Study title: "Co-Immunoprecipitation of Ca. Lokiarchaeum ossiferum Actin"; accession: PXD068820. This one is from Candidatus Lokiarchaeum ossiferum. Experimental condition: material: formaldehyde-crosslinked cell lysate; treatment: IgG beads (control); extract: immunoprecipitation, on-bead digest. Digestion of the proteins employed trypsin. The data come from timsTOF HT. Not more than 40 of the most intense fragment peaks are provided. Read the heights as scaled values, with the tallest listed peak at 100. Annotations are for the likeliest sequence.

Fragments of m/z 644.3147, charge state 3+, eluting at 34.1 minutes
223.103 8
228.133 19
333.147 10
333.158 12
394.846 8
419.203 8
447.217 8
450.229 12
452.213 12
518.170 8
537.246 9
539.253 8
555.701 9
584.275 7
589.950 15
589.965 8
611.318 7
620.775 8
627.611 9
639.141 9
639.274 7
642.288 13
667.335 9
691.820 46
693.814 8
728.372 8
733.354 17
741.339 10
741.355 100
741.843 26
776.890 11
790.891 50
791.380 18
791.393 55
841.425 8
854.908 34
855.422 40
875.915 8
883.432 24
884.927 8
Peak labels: y4 (450.229), b4 (539.253), b5 (667.335), b7(2+) (447.217), b10(2+) (642.288), b11(2+) (691.820), b12(2+) (741.355), b13(2+) (790.891), b14(2+) (854.908), b15(2+) (883.432), y3-H2O (333.158), int. VQ (228.133), b13(2+)+i (791.393)
Peptide: RHNMKPEEC(+57.02)TVVVQGF
Assignment confidence: near certain, 99%
Modifications: carbamidomethylation on C9
Chemical formula: C82H131N25O25S2
Calculated mass: 1929.9189 Da
Precursor mass error: +1.7 ppm
Protein: Glutamate dehydrogenase (NEF87_004432, A0ABY6HZ48)
Species: Candidatus Lokiarchaeum
Neutral mass: 1929.922 Da
Cleavage: one end was not made by the enzyme
Stretches of unproven order: R1-M4, P6-E7, E8-T10